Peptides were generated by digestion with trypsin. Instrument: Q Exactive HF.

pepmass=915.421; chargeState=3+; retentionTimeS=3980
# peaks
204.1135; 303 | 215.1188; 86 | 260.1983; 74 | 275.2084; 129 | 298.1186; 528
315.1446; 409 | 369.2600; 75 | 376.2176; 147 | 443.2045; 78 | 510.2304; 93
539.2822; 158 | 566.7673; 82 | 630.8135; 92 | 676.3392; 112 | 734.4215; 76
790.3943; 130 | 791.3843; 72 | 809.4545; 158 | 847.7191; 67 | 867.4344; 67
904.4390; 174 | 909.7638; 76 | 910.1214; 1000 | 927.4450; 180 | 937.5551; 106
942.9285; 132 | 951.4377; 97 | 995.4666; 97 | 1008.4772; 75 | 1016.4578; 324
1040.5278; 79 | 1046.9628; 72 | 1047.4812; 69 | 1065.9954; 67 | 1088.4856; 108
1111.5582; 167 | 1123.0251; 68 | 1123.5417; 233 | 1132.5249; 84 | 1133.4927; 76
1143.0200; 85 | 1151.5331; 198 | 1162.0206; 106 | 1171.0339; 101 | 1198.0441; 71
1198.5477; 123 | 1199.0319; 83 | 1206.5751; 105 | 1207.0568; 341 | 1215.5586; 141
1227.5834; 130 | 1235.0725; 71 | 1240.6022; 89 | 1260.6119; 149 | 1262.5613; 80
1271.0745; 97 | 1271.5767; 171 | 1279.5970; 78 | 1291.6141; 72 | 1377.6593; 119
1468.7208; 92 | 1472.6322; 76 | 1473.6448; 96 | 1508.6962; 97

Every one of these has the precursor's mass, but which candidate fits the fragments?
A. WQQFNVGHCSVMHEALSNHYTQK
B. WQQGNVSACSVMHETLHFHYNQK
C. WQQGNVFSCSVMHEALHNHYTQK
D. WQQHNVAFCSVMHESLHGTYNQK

WQQGNVFSCSVMHEALHNHYTQK, labeled C. b and y ions matched: 10 for A, 8 for B, 19 for C and 5 for D.

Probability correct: 99%
What each peak is:
m/z 298.1186: b2-NH3
m/z 315.1446: b2
m/z 1207.0568: y21-NH3²⁺
m/z 1016.4578: y17²⁺
m/z 1151.5331: y20²⁺
m/z 927.4450: y7
m/z 1271.5767: y22-NH3²⁺ iso1
m/z 1111.5582: y9
m/z 539.2822: y4
m/z 376.2176: y3
m/z 1215.5586: y21²⁺
m/z 942.9285: y16²⁺
m/z 790.3943: y6
m/z 1377.6593: y11
m/z 676.3392: y5
m/z 1206.5751: y21-H2O²⁺
m/z 1271.0745: y22-NH3²⁺
m/z 1508.6962: y12
m/z 1240.6022: y10
m/z 1143.0200: y20-NH3²⁺
m/z 1040.5278: y8
m/z 1279.5970: y22²⁺
m/z 443.2045: b3
m/z 1123.0251: y19²⁺
m/z 1065.9954: y18²⁺